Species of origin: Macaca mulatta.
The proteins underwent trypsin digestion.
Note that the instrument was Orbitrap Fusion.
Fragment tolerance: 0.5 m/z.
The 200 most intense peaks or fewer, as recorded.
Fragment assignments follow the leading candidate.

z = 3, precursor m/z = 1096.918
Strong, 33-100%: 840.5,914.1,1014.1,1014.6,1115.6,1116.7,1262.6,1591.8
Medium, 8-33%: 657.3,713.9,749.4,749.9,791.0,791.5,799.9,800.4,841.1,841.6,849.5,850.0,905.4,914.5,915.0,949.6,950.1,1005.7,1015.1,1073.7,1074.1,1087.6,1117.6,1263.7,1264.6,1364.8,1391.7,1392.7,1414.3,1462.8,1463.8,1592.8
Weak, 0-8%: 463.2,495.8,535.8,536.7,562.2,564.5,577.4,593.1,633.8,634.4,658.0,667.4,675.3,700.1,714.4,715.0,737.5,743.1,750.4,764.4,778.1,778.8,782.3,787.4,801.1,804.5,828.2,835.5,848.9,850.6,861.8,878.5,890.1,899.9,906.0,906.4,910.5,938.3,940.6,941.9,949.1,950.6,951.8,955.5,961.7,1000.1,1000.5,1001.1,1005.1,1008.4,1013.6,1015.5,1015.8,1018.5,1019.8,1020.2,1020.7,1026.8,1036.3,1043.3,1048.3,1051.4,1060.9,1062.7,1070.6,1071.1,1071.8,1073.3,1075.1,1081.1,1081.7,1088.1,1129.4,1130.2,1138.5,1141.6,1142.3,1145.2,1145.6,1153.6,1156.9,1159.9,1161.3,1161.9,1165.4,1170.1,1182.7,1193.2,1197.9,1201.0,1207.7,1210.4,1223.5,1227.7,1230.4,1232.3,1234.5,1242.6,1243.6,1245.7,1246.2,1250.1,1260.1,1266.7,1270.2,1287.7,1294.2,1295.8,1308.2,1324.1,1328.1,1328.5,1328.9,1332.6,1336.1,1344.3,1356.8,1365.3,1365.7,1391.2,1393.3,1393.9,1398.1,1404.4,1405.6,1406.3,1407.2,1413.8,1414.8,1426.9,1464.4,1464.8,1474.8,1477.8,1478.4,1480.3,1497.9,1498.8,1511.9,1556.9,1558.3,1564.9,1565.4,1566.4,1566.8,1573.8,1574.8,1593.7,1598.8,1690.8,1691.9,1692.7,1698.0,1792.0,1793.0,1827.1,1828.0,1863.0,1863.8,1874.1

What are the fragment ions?
| m/z | ion |
|---|---|
| 463.2 | y3 |
| 562.2 | y4 |
| 675.3 | y5 |
| 804.5 | y6 |
| 905.4 | y7 |
| 1018.5 | y8 |
| 1115.6 | y9 |
| 1262.6 | y10 |
| 1391.7 | y11 |
| 1462.8 | y12 |
| 1591.8 | y13 |
| 1690.8 | y14 |
| 1792.0 | y15 |
| 1863.0 | y16 |
| 737.5 | b1 |
| 1426.9 | b7 |
| 713.9 | b7++ |
| 1497.9 | b8 |
| 749.4 | b8++ |
| 799.9 | b9++ |
| 1698.0 | b10 |
| 849.5 | b10++ |
| 1827.1 | b11 |
| 914.1 | b11++ |
| 949.6 | b12++ |
| 1014.1 | b13++ |
| 1087.6 | b14++ |
| 1414.3 | b20++ |
| 1295.8 | b6-H2O |
| 657.3 | y5-H2O or b6++ |
| 1116.7 | y9 13C |
| 1263.7 | y10 13C |
| 1392.7 | y11 13C |
| 1498.8 | b8 13C |
| 1592.8 | y13 13C |
| 1793.0 | y15 13C |
| 1828.0 | b11 13C |

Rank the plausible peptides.
[TMTpro]-K[TMTpro]FADNEIATVEAEFPLTEIVQC[Carbamidomethyl]R (99%)